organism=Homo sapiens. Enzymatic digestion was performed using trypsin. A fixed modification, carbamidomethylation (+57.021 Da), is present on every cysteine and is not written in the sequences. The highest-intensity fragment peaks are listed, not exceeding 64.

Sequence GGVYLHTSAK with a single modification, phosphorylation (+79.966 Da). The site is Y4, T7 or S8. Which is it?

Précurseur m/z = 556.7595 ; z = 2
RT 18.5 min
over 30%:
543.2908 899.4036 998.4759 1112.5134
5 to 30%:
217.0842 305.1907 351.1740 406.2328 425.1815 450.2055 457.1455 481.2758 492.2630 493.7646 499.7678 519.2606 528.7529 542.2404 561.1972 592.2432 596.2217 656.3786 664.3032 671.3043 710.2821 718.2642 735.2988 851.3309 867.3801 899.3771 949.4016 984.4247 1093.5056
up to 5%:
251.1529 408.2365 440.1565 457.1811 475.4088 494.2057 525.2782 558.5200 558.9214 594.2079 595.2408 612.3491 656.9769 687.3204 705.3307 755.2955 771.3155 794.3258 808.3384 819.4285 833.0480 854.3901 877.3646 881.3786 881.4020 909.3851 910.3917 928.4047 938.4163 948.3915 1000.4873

Site = Y4; peptide = GGVY[Phospho]LHTSAK. The observation of b4 at 457.1455, y5 at 543.2908 and y6 at 656.3786 is consistent with Y4 and inconsistent with T7. b4 at 457.1455, y5 at 543.2908 and y6 at 656.3786 can be explained by Y4 but not by S8.

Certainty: 99%
Peak identities: {"y4": 406.23, "y7++": 450.21, "b4": 457.15, "y5-H2O": 525.28, "y5": 543.29, "y6": 656.38, "b7": 808.34, "b8-H2O": 877.36, "y7-H2O": 881.40, "y7": 899.40, "b9-H2O": 948.39, "y8": 998.48, "precursor": 1112.51}